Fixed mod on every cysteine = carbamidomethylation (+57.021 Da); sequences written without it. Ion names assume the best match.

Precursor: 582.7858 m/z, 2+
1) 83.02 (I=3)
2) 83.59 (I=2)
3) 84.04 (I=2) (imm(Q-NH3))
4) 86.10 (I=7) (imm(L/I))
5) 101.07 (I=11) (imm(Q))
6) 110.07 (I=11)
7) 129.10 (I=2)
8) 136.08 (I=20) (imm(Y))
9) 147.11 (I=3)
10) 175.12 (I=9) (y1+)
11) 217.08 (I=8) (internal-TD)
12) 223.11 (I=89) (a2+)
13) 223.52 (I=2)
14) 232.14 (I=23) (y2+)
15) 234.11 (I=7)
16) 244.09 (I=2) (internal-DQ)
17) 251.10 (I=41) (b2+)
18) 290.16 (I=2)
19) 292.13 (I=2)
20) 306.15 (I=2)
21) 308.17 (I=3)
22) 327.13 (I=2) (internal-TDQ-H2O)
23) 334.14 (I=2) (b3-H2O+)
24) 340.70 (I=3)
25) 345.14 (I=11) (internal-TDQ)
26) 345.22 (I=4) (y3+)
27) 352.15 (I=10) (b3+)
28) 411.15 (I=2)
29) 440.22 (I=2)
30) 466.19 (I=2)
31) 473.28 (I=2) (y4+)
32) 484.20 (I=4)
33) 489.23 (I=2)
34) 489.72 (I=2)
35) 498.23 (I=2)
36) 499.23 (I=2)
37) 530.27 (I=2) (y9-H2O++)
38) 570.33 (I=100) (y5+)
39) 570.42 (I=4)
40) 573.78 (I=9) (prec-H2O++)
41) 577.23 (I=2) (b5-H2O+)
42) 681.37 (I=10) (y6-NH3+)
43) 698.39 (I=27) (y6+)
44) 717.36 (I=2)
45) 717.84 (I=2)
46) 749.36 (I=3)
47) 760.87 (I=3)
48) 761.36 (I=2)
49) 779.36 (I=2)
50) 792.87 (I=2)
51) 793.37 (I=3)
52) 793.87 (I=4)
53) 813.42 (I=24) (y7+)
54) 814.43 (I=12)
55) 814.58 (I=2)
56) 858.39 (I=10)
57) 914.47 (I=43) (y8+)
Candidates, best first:
* SYTDQPQIGR (prob. 0.99)
Modifications: none
Elemental formula: C49H77N15O18
Intensity explained: 81%
Protein's organism: Synechocystis sp.

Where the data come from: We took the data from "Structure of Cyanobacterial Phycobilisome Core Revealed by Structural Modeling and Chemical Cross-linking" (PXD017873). The sample derives from Synechocystis sp. PCC 6803 substr. GT-S. Sample conditions: treatment: BS3 chemical cross-linking. Digest: trypsin. The experiment used Q Exactive HF as its mass spectrometer.